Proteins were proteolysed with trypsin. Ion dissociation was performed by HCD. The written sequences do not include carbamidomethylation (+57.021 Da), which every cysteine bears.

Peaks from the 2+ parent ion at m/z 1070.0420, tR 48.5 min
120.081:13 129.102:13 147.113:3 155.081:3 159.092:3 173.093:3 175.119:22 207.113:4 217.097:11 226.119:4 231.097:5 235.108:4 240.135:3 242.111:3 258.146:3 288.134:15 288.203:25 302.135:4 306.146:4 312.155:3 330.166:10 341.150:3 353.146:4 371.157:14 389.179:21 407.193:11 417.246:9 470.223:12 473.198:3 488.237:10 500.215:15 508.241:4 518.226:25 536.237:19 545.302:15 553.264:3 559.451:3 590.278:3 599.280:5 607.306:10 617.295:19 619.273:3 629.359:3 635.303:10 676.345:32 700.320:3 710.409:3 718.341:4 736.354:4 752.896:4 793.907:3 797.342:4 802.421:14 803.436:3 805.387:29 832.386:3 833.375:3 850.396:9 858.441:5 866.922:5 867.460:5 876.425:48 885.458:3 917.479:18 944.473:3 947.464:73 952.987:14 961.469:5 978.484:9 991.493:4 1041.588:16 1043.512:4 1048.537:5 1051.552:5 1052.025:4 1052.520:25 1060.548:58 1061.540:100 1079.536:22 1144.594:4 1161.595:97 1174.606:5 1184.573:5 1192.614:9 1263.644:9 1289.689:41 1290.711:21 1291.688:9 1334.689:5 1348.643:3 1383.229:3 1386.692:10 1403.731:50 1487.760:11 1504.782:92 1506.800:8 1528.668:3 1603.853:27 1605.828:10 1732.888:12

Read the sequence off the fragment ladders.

The precursor m/z of 1070.0420 at charge 2+ translates to a neutral mass of 2138.069 Da.

With water plus a proton (19.018) as the starting point, the y ladder from the C-terminus reads:
y1 175.119: +156.101 = R
y2 288.203: +113.084 = L/I
y3 417.246: +129.043 = E
y4 545.302: +128.056 = Q
y5 676.345: +131.043 = M
y6 805.387: +129.042 = E
y7 876.425: +71.038 = A
y8 947.464: +71.039 = A
y9 1060.548: +113.084 = L/I
y10 1161.595: +101.047 = T
y11 1289.689: +128.094 = K
y12 1403.731: +114.042 = N
y13 1504.782: +101.051 = T
y14 1603.853: +99.071 = V
y15 1732.888: +129.035 = E
What remains between the final y ion and the whole peptide (MH+)? 406.19 = a gap, not read here

Starting from a proton (1.007), the b series reads from the N-terminus:
b2 235.108: +234.101 = a gap consistent with A + Y, or F + S, or H + P
b3 306.146: +71.038 = A
b4 407.193: +101.047 = T
b5 536.237: +129.044 = E
b6 635.303: +99.066 = V
b7 736.354: +101.051 = T
b8 850.396: +114.042 = N
b9 978.484: +128.088 = K
b10 1079.536: +101.052 = T
b11 1192.614: +113.078 = L/I
b13 1334.689: +142.075 = possibly A + A

These steps get as far as [234.101]ATEVTNKTLAAEMQELR, leaving the gaps open. Any L could be I.

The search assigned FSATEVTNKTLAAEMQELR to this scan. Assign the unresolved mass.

234.101 Da is FS, whose residues add up to 234.100.
Its calculated mass is 2138.068 Da, and the precursor gives 2138.069.

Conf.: firm
Identified fragments: 1061.540 -> precursor-NH3++, 1161.595 -> y10, 1504.782 -> y13, 947.464 -> y8, 1060.548 -> y9, 1403.731 -> y12, 876.425 -> y7, 1289.689 -> y11, 676.345 -> y5, 805.387 -> y6, 1603.853 -> y14, 518.226 -> b5-H2O, 288.203 -> y2, 175.119 -> y1, 1079.536 -> b10, 389.179 -> b4-H2O, 536.237 -> b5, 617.295 -> b6-H2O, 917.479 -> y16++, 288.134 -> b3-H2O, 545.302 -> y4, 952.987 -> y17++, 802.421 -> y14++, 120.081 -> imm. F, 1732.888 -> y15, 1487.760 -> y13-NH3, 217.097 -> b2-H2O, 407.193 -> b4, 635.303 -> b6, 1386.692 -> y12-NH3, 607.306 -> a6, 330.166 -> internal TEV, 978.484 -> b9, 1192.614 -> b11, 850.396 -> b8, 417.246 -> y3, 231.097 -> internal TE, 858.441 -> y15-NH3++, 1174.606 -> b11-H2O, 1334.689 -> b13, 961.469 -> b9-NH3, 736.354 -> b7, 508.241 -> a5, 1043.512 -> y9-NH3, 302.135 -> internal ATE, 718.341 -> b7-H2O, 306.146 -> b3, 235.108 -> b2, 752.896 -> y13++, 207.113 -> a2, 173.093 -> internal AT, 155.081 -> internal AT-H2O, 833.375 -> b8-NH3, 793.907 -> y14-NH3++, 944.473 -> y17-NH3++, 832.386 -> b8-H2O, 312.155 -> internal TEV-H2O